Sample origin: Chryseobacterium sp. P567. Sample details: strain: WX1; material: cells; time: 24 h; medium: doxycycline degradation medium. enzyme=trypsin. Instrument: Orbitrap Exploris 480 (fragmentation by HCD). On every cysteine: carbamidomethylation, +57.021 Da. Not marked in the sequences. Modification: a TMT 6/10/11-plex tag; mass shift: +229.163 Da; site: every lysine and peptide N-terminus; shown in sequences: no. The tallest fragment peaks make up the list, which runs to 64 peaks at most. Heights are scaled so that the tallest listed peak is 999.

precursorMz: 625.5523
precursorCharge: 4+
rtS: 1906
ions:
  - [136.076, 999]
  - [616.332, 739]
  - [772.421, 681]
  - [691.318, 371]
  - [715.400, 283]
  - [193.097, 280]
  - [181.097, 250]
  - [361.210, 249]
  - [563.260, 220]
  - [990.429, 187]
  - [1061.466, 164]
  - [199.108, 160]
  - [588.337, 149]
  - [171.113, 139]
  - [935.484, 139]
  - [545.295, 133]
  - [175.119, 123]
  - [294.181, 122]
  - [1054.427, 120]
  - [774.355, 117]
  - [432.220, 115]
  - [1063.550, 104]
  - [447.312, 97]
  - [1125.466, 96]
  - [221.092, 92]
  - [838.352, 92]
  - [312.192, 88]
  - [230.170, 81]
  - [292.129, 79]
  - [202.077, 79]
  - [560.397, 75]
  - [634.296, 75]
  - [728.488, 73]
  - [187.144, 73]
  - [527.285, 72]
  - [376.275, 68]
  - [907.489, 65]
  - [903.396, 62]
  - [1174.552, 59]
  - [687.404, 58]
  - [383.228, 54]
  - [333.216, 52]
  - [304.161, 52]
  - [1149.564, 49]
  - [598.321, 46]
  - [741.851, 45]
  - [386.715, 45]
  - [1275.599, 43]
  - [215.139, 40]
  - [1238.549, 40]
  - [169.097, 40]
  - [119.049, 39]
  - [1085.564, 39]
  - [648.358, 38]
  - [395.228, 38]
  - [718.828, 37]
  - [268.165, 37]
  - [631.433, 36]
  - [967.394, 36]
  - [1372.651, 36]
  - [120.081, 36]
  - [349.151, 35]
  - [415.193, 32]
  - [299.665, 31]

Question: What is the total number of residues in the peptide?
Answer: 21 amino acid residues.

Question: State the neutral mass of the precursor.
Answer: Taking the proton mass 1.00728 off the m/z and then multiplying by 4 gives 2498.180 Da.

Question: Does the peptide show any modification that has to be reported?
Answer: Yes. Mods: oxidation on M15.

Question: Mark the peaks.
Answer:
175.119: y1 +R
304.161: y2 +E
432.220: y3 +Q
563.260: y4 +M
634.296: y5 +A
691.318: y6 +G
838.352: y7 +M[+15.9949]
967.394: y8 +E
1054.427: y9 +S
1125.466: y10 +A
1238.549: y11 +L
718.828: y13 2+ +PT
361.210: b1 +M
545.295: b3 +PS
616.332: b4 +A
715.400: b5 +V
772.421: b6 +G
935.484: b7 +Y
1063.550: b8 +Q
415.193: y3-NH3
774.355: y7-CH4SO
903.396: y8-CH4SO
990.429: y9-CH4SO
1061.466: y10-CH4SO
1174.552: y11-CH4SO
1275.599: y12-CH4SO
1372.651: y13-CH4SO
527.285: b3-H2O
598.321: b4-H2O
333.216: a1
588.337: a4
687.404: a5
907.489: a7
171.113: int(AV)
181.097: int(PT-H2O)
187.144: int(TL-CO)
193.097: int(GY-CO)
199.108: int(PT)
215.139: int(TL)
221.092: int(GY)
292.129: int(YQ)
294.181: int(PTL-H2O)
312.192: int(PTL)
349.151: int(GYQ)
383.228: int(PTLA)
136.076: Imm-Y
230.170: intact tag

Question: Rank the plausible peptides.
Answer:
1. MPSAVGYQPTLASEM[+15.9949]GAMQER	99%